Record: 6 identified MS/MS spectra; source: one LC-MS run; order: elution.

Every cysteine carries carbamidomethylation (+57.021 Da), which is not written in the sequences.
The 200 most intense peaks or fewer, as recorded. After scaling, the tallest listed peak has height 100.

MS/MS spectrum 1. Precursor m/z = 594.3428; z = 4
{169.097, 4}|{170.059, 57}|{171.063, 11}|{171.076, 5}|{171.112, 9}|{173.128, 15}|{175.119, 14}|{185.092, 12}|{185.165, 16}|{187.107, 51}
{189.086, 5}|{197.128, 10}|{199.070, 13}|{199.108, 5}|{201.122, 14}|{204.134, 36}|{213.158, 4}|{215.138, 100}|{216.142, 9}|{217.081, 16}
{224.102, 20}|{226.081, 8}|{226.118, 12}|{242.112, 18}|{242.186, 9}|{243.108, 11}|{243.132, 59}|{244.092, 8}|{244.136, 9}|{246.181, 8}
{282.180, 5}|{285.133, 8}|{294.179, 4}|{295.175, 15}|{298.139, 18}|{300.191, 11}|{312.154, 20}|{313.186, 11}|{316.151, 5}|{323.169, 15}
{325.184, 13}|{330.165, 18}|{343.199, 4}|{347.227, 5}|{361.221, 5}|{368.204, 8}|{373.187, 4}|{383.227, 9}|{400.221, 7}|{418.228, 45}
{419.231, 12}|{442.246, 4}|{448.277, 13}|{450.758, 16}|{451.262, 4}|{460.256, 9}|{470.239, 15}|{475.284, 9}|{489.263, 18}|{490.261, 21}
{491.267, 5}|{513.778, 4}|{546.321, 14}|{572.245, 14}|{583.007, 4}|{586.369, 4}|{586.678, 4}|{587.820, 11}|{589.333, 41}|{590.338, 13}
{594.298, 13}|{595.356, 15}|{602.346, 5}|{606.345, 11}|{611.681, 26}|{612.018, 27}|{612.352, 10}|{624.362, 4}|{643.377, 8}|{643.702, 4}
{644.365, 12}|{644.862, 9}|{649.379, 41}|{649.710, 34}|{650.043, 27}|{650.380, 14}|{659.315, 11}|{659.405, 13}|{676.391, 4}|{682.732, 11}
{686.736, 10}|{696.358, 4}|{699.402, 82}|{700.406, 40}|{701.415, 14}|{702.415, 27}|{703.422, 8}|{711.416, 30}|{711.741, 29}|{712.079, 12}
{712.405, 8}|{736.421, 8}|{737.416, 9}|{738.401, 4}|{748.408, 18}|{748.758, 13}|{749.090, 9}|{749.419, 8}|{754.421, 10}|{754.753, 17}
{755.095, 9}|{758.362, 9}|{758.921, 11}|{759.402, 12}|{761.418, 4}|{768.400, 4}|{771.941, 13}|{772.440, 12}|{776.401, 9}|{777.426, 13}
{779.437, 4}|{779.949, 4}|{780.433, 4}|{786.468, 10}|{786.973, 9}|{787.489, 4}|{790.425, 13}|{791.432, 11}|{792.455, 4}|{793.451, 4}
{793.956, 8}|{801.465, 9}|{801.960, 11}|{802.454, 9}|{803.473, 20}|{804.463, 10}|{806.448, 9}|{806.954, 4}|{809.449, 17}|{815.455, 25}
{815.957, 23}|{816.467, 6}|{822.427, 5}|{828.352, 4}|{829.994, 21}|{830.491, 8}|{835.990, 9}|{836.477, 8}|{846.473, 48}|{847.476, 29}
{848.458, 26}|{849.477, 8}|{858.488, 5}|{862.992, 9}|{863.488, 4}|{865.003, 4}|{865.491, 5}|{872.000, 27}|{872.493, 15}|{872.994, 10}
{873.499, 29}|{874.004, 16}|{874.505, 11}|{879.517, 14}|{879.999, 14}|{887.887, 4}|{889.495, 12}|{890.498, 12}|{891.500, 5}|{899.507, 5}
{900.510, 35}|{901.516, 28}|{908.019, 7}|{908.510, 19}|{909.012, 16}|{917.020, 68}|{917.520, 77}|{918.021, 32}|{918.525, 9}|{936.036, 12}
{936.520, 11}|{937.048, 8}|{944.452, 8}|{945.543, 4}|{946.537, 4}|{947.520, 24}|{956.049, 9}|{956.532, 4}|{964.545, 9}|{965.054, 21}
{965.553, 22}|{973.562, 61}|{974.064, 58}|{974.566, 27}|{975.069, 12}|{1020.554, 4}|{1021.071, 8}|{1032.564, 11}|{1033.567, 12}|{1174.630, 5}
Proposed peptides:
* IESVLSSSGKRLGCIKIAASLKG	99%
Elemental formula: C102H184N30O32S | Calculated monoisotopic mass: 2373.3414 Da | Mass error: +0.3 ppm | Cleavages seen: 13 of 22 | From protein: Ganglioside GM2 activator (GM2A, P17900) | Species: Homo sapiens | Precursor neutral mass: 2373.342 Da
Explained peaks: 204.13 (y2 +KG) | 475.28 (y5 +ASL) | 546.32 (y6 +A) | 659.41 (y7 +I) | 787.49 (y8 +K) | 786.47 (y15++) | 829.99 (y16++ +S) | 873.50 (y17++ +S) | 917.02 (y18++ +S) | 611.68 (y18+++) | 973.56 (y19++ +L) | 649.38 (y19+++) | 711.42 (y21+++ +SV) | 754.42 (y22+++ +E) | 243.13 (b2 +IE) | 330.17 (b3 +S) | 187.11 (y2-NH3) | 300.19 (y3-NH3) | 908.02 (y18-H2O++) | 908.51 (y18-NH3++) | 964.55 (y19-H2O++) | 965.05 (y19-NH3++) | 312.15 (b3-H2O) | 849.48 (b16-H2O++) | 1020.55 (b20-H2O++) | 215.14 (a2) | 298.14 (internal ESV-H2O) | 316.15 (internal ESV) | 343.20 (internal IAAS) | 216.14 (a2 isotope) | 244.14 (b2 isotope) | 612.02 (y18+++ isotope) | 612.35 (y18+++ 2nd isotope) | 649.71 (y19+++ isotope) | 650.04 (y19+++ 2nd isotope) | 650.38 (y19+++ 3rd isotope) | 754.75 (y22+++ isotope) | 786.97 (y15++ isotope) | 830.49 (y16++ isotope) | 874.00 (y17++ isotope) | 874.51 (y17++ 2nd isotope) | 909.01 (y18-NH3++ isotope) | 917.52 (y18++ isotope) | 918.02 (y18++ 2nd isotope) | 918.53 (y18++ 3rd isotope) | 965.55 (y19-NH3++ isotope) | 974.06 (y19++ isotope) | 974.57 (y19++ 2nd isotope) | 975.07 (y19++ 3rd isotope)
Likely also present: WERPFEVKDTEEEDFHVDQVTTVK/5 at m/z 593.49, with 246.18 (y2) | 347.23 (y3) | 448.28 (y4) | 790.43 (y7) | 889.50 (y8) | 944.45 (b7)

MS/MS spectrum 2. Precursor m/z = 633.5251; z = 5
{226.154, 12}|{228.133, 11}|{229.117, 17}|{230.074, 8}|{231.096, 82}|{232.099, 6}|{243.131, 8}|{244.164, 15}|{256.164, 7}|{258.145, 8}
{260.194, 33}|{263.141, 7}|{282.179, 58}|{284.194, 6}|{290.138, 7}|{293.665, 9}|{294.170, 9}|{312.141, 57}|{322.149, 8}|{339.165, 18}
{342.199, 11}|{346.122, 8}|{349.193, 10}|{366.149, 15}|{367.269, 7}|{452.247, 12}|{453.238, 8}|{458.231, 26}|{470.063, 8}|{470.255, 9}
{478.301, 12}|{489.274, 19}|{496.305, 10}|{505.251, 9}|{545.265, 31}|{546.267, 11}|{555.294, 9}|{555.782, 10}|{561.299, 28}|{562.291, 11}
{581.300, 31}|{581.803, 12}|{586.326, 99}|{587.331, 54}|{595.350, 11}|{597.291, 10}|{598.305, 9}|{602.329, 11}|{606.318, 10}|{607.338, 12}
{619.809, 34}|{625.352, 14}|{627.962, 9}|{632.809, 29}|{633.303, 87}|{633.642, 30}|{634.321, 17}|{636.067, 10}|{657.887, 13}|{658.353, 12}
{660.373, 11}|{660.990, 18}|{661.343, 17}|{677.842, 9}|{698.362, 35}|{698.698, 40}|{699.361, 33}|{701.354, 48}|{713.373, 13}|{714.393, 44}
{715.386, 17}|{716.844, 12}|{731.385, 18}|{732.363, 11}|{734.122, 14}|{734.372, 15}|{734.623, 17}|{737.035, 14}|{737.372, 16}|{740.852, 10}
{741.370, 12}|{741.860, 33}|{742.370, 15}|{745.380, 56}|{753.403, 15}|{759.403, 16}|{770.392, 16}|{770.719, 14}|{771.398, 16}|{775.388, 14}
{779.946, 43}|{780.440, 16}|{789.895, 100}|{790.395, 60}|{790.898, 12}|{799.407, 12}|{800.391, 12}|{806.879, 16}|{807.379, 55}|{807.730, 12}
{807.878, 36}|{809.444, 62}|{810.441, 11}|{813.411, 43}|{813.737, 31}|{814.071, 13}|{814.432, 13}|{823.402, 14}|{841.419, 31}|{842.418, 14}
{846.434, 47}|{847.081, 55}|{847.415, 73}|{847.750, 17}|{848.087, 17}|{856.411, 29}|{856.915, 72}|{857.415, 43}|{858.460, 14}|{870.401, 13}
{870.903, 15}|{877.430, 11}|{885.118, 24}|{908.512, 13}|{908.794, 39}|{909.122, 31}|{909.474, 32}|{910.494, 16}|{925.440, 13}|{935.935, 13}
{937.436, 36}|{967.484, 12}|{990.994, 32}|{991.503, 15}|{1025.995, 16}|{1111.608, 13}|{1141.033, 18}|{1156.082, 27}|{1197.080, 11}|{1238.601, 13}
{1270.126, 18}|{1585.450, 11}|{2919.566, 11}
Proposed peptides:
* TEPLALTETDICKLPKDEGTCRDFILK	90%
Elemental formula: C137H227N35O46S2 | Calculated monoisotopic mass: 3162.5941 Da | Mass error: -1.6 ppm | Cleavages seen: 12 of 26 | From protein: Collagen alpha-3(VI) chain (COL6A3, P12111) | Species: Homo sapiens | Precursor neutral mass: 3162.589 Da
Explained peaks: 260.19 (y2 +LK) | 555.29 (y9++) | 1238.60 (y10 +E) | 619.81 (y10++) | 741.37 (y12++ +KD) | 789.90 (y13++ +P) | 846.43 (y14++ +L) | 910.49 (y15++ +K) | 607.34 (y15+++) | 698.36 (y17+++ +IC) | 770.39 (y19+++ +TD) | 813.41 (y20+++ +E) | 1270.13 (y21++ +T) | 847.08 (y21+++) | 231.10 (b2 +TE) | 625.35 (b6) | 732.36 (y12-H2O++) | 282.18 (internal PLA) | 346.12 (internal ETD) | 232.10 (b2 isotope) | 698.70 (y17+++ isotope) | 790.40 (y13++ isotope) | 790.90 (y13++ 2nd isotope) | 847.42 (y21+++ isotope) | 847.75 (y21+++ 2nd isotope) | 848.09 (y21+++ 3rd isotope)

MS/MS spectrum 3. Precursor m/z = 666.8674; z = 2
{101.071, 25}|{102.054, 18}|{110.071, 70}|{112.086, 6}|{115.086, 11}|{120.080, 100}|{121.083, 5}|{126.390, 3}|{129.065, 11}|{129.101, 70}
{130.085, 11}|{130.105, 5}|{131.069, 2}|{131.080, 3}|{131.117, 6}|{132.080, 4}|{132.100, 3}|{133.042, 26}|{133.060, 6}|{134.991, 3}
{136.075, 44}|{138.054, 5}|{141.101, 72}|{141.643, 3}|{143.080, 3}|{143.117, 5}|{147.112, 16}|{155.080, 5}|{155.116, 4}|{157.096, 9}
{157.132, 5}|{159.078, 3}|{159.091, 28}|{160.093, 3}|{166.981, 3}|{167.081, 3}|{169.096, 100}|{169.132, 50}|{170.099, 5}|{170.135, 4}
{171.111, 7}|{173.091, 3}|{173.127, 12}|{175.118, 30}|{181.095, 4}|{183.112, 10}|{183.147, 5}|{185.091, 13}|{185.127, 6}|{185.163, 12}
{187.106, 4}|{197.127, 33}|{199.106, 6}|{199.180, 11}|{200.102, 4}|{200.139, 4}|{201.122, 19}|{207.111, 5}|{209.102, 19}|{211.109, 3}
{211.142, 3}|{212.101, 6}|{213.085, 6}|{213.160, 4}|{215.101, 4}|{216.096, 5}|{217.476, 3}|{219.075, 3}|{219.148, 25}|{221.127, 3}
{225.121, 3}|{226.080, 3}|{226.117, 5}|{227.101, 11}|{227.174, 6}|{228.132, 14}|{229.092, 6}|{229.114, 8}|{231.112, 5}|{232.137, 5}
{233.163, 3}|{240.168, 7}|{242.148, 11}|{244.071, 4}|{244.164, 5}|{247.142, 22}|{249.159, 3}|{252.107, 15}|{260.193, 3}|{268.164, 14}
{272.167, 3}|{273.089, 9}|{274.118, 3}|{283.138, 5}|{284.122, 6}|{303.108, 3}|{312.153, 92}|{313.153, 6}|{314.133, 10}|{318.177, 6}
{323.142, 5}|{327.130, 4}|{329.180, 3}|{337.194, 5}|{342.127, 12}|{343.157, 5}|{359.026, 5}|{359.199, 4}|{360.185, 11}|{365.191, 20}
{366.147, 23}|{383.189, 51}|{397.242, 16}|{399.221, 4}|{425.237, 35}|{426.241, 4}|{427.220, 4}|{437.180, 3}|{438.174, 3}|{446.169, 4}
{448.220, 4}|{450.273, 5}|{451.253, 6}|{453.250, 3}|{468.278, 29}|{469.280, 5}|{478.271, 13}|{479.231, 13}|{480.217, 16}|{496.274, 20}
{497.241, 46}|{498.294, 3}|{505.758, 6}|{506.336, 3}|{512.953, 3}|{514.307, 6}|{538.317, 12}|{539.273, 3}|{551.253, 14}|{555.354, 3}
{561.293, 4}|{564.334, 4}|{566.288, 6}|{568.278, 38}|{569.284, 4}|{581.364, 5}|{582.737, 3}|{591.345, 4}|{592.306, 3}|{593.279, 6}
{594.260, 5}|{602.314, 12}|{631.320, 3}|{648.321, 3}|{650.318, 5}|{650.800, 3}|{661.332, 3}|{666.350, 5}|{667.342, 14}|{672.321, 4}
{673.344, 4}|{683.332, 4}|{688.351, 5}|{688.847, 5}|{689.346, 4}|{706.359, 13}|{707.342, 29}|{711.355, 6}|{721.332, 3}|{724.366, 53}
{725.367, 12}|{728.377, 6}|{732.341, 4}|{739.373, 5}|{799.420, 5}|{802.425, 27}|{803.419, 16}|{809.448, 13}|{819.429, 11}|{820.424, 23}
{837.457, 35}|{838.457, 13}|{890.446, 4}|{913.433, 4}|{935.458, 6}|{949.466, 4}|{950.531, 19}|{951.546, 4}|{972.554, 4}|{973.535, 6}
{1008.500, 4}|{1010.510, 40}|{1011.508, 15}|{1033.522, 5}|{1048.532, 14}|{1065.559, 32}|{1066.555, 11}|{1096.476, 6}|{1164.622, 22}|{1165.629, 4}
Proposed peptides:
* APVDLLGVAHNNL	99%
Elemental formula: C59H97N17O18 | Calculated monoisotopic mass: 1331.7197 Da | Mass error: +0.4 ppm | Cleavages seen: 9 of 12 | From protein: Complement C4-A (C4A, P0C0L4) | Species: Homo sapiens | Precursor neutral mass: 1331.720 Da
Explained peaks: 132.10 (y1 +L) | 360.19 (y3 +NN) | 497.24 (y4 +H) | 568.28 (y5 +A) | 724.37 (y7 +GV) | 837.46 (y8 +L) | 950.53 (y9 +L) | 1065.56 (y10 +D) | 1164.62 (y11 +V) | 169.10 (b2 +AP) | 268.16 (b3 +V) | 383.19 (b4 +D) | 496.27 (b5 +L) | 973.54 (b10) | 228.13 (y2-H2O) | 229.11 (y2-NH3) | 343.16 (y3-NH3) | 479.23 (y4-H2O) | 480.22 (y4-NH3) | 551.25 (y5-NH3) | 650.32 (y6-NH3) | 707.34 (y7-NH3) | 820.42 (y8-NH3) | 1048.53 (y10-NH3) | 591.35 (b6-H2O) | 592.31 (b12-H2O++) | 141.10 (a2) | 240.17 (a3) | 468.28 (a5) | 312.15 (internal PVD) | 323.14 (internal AHN) | 365.19 (internal GVAH) | 366.15 (internal HNN) | 399.22 (internal DLLG) | 425.24 (internal PVDL) | 538.32 (internal PVDLL) | 110.07 (Imm-H) | 170.10 (b2 isotope) | 313.15 (internal PVD isotope) | 426.24 (internal PVDL isotope) | 469.28 (a5 isotope) | 569.28 (y5 isotope) | 725.37 (y7 isotope) | 838.46 (y8 isotope) | 1066.56 (y10 isotope) | 1165.63 (y11 isotope)

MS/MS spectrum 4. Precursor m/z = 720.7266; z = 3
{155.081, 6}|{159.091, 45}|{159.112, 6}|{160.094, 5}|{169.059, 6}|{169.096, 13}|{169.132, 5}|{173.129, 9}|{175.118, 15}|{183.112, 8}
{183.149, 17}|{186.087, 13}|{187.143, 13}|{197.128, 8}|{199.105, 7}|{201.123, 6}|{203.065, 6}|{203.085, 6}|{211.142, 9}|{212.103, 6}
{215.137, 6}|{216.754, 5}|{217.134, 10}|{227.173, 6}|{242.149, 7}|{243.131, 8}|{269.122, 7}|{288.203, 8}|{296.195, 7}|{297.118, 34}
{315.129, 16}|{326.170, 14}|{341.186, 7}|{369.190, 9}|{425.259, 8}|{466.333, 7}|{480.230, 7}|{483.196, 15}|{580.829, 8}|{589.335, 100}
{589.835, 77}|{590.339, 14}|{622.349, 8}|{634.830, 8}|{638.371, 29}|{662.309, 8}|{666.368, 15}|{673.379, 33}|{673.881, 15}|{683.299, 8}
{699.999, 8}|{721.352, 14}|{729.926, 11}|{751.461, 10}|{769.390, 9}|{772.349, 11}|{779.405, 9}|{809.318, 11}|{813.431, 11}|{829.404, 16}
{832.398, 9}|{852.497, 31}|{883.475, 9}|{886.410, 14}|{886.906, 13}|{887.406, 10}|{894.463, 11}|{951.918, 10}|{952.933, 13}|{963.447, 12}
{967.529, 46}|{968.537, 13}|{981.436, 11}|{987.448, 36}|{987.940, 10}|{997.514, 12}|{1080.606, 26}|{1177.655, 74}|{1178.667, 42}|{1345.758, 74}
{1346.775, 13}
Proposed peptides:
* EGQWVTLPAPLDTINVHLR as its M+1 isotope	90%
Elemental formula: C98H155N27O28 | Calculated monoisotopic mass: 2158.1535 Da | Cleavages seen: 12 of 18 | From protein: Lysosomal alpha-glucosidase (GAA, P10253) | Species: Homo sapiens | Precursor neutral mass: 2159.158 Da (M+1 peak)
Explained peaks: 175.12 (y1 +R) | 288.20 (y2 +L) | 425.26 (y3 +H) | 638.37 (y5 +NV) | 751.46 (y6 +I) | 852.50 (y7 +T) | 967.53 (y8 +D) | 1080.61 (y9 +L) | 1177.66 (y10 +P) | 589.34 (y10++) | 1345.76 (y12 +PA) | 673.38 (y12++) | 729.93 (y13++ +L) | 315.13 (b3 +EGQ) | 580.83 (y10-NH3++) | 169.06 (b2-H2O) | 297.12 (b3-H2O) | 483.20 (b4-H2O) | 683.30 (b6-H2O) | 169.10 (internal PA) | 173.13 (internal VT-CO) | 183.11 (internal VT-H2O) | 183.15 (internal LP-CO) | 186.09 (internal GQ) | 187.14 (internal TL-CO) | 197.13 (internal TL-H2O) | 201.12 (internal VT) | 211.14 (internal LP) | 215.14 (internal TL) | 326.17 (internal PLD) | 159.09 (Imm-W) | 160.09 (Imm-W isotope) | 589.84 (y10++ isotope) | 590.34 (y10++ 2nd isotope) | 673.88 (y12++ isotope) | 968.54 (y8 isotope) | 1178.67 (y10 isotope)

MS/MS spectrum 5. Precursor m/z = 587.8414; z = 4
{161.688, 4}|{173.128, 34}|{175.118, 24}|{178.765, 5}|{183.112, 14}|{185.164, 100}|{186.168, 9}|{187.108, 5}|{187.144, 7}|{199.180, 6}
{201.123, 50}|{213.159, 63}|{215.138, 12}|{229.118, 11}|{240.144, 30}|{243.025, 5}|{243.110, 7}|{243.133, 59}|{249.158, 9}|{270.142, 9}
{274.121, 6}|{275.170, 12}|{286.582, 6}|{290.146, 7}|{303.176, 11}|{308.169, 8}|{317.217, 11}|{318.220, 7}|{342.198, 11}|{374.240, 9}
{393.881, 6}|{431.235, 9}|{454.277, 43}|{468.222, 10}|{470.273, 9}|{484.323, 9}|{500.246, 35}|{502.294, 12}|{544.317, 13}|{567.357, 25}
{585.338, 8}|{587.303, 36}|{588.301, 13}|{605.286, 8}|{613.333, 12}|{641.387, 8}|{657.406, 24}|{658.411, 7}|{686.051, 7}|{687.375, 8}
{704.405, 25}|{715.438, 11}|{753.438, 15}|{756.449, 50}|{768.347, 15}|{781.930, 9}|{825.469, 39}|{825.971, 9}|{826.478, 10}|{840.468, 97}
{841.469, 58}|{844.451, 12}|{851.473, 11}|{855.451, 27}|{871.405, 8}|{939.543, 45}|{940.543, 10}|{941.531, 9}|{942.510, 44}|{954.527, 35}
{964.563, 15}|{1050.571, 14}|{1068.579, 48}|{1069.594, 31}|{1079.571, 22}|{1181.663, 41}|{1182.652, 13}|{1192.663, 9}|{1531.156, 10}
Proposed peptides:
* LVLKENQLEVLEVSWLHGLK as its M+1 isotope	90%
Elemental formula: C109H179N27O30 | Calculated monoisotopic mass: 2346.3311 Da | Cleavages seen: 9 of 19 | From protein: Leucine-rich alpha-2-glycoprotein (LRG1, P02750) | Species: Homo sapiens | Precursor neutral mass: 2347.336 Da (M+1 peak)
Explained peaks: 317.22 (y3 +GLK) | 454.28 (y4 +H) | 567.36 (y5 +L) | 753.44 (y6 +W) | 840.47 (y7 +S) | 939.54 (y8 +V) | 470.27 (y8++) | 1068.58 (y9 +E) | 1181.66 (y10 +L) | 213.16 (b2 +LV) | 1050.57 (b9-NH3) | 185.16 (a2) | 308.17 (internal LHG) | 342.20 (internal LEV) | 500.25 (internal KENQ) | 186.17 (a2 isotope) | 841.47 (y7 isotope) | 940.54 (y8 isotope)

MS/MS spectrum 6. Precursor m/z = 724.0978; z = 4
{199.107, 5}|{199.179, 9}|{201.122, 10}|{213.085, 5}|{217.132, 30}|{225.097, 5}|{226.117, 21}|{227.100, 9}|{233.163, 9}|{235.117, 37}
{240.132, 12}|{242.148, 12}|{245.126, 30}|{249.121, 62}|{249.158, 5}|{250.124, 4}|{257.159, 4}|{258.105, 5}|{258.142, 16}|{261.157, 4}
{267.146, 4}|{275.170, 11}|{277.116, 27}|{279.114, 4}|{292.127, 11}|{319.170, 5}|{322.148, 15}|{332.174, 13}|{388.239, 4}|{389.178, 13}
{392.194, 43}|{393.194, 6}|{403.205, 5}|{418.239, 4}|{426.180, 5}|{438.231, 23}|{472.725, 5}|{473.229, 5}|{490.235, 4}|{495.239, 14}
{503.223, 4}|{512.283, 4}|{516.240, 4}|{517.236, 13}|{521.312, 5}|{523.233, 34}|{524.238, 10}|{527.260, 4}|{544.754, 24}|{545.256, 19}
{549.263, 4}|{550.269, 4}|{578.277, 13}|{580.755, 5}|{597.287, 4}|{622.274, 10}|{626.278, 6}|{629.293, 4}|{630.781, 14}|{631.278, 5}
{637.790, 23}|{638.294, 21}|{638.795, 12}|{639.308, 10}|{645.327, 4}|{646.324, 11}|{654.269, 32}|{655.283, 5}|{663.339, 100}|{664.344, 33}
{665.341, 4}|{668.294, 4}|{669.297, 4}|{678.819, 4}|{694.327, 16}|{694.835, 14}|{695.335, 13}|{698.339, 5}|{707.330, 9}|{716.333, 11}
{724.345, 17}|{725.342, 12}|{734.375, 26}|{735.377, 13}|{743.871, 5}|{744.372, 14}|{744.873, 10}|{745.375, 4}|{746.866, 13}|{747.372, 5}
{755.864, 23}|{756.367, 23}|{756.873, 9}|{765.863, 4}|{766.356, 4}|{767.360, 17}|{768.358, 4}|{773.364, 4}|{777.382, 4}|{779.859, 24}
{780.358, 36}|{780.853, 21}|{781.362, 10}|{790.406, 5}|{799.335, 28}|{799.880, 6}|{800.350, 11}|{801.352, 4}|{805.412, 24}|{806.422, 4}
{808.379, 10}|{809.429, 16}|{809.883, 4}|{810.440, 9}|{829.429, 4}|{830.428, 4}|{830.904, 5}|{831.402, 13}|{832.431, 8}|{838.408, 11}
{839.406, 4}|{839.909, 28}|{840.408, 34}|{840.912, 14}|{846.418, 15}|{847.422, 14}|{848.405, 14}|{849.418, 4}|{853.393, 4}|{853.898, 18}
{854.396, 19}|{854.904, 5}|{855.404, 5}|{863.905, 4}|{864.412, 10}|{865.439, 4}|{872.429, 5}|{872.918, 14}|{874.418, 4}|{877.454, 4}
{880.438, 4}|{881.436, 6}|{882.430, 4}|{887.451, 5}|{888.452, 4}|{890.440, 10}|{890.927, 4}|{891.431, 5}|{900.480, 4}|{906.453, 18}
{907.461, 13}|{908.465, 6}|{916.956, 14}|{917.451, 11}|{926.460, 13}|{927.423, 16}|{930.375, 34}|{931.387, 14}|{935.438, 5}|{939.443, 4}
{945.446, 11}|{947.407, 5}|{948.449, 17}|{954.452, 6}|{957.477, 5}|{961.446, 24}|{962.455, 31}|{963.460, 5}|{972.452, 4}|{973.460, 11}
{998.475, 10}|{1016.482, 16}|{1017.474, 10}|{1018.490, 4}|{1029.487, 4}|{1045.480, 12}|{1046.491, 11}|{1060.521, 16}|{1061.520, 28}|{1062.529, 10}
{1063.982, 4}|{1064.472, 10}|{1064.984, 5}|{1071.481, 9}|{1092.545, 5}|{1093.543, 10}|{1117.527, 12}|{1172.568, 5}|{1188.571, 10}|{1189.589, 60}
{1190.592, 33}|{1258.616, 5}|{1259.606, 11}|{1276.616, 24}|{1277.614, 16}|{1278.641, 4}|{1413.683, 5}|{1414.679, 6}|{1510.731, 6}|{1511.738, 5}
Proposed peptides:
* FEPFFMMIATPAPHSPWTAAPQYQK	90%
Elemental formula: C138H193N31O34S2 | Calculated monoisotopic mass: 2892.3768 Da | Mass error: -5.1 ppm | Cleavages seen: 17 of 24 | From protein: N-acetylglucosamine-6-sulfatase (GNS, P15586) | Species: Homo sapiens | Precursor neutral mass: 2892.362 Da
Explained peaks: 275.17 (y2 +QK) | 438.23 (y3 +Y) | 663.34 (y5 +PQ) | 332.17 (y5++) | 734.38 (y6 +A) | 805.41 (y7 +A) | 403.21 (y7++) | 906.45 (y8 +T) | 1092.55 (y9 +W) | 1189.59 (y10 +P) | 1276.62 (y11 +S) | 1413.68 (y12 +H) | 707.33 (y12++) | 1510.73 (y13 +P) | 755.86 (y13++) | 839.91 (y15++ +PA) | 890.44 (y16++ +T) | 277.12 (b2 +FE) | 668.29 (b5 +PFF) | 799.34 (b6 +M) | 930.38 (b7 +M) | 257.16 (y2-H2O) | 258.14 (y2-NH3) | 549.26 (y4-NH3) | 646.32 (y5-NH3) | 1172.57 (y10-NH3) | 1258.62 (y11-H2O) | 1259.61 (y11-NH3) | 698.34 (y12-H2O++) | 746.87 (y13-H2O++) | 830.90 (y15-H2O++) | 831.40 (y15-NH3++) | 881.44 (y16-H2O++) | 916.96 (y17-H2O++) | 503.22 (b4-H2O) | 1071.48 (b19-H2O++) | 249.12 (a2) | 240.13 (internal AAP) | 322.15 (internal PHS) | 389.18 (internal PQY) | 392.19 (internal PFF) | 426.18 (internal FFM) | 490.24 (internal PAPHS) | 517.24 (internal PQYQ) | 523.23 (internal PFFM) | 527.26 (internal PWTAA) | 654.27 (internal PFFMM) | 250.12 (a2 isotope) | 393.19 (internal PFF isotope) | 524.24 (internal PFFM isotope) | 664.34 (y5 isotope) | 665.34 (y5 2nd isotope) | 735.38 (y6 isotope) | 747.37 (y13-H2O++ isotope) | 756.37 (y13++ isotope) | 756.87 (y13++ 2nd isotope) | 806.42 (y7 isotope) | 840.41 (y15++ isotope) | 840.91 (y15++ 2nd isotope) | 907.46 (y8 isotope) | 908.47 (y8 2nd isotope) | 917.45 (y17-H2O++ isotope) | 1190.59 (y10 isotope) | 1277.61 (y11 isotope) | 1414.68 (y12 isotope) | 1511.74 (y13 isotope)

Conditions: This one is from Homo sapiens. The technique used to fragment the peptides was HCD.